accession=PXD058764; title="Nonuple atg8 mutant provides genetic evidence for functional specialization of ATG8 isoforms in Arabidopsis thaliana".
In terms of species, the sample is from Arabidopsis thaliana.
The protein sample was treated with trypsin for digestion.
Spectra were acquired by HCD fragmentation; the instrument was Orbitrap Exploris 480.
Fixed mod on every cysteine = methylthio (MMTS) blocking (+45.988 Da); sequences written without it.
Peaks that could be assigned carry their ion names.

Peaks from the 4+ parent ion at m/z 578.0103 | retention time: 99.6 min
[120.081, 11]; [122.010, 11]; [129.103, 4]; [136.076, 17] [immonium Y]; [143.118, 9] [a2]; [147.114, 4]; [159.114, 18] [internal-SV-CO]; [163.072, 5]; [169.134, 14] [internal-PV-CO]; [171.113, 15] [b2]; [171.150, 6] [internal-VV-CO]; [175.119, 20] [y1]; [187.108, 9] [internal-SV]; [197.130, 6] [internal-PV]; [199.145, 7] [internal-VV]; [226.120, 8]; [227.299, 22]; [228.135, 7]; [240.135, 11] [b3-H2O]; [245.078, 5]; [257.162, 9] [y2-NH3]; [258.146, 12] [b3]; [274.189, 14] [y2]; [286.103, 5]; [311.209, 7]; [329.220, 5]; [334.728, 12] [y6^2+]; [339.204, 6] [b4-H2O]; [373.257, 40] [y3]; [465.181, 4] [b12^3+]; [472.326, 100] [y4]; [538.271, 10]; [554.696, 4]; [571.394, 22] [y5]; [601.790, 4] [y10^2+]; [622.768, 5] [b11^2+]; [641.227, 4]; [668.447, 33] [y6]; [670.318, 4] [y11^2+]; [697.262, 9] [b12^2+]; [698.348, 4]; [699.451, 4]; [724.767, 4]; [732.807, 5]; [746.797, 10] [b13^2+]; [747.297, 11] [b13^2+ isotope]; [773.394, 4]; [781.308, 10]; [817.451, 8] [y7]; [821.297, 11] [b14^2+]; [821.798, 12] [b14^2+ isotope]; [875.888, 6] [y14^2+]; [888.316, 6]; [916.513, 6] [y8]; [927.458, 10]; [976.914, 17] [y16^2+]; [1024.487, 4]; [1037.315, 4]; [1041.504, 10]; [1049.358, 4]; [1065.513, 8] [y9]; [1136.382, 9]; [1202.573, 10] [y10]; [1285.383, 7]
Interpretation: LGSVSDYCVHHCVCPVVVVR, 0.99
Modified residues: only the fixed ones
Chemical formula: C97H157N27O26S6
Theoretical neutral mass: 2308.0117 Da
Error: +0.2 ppm
Residues the ladder does not order: L1-G2, S5-D6, Y7-V9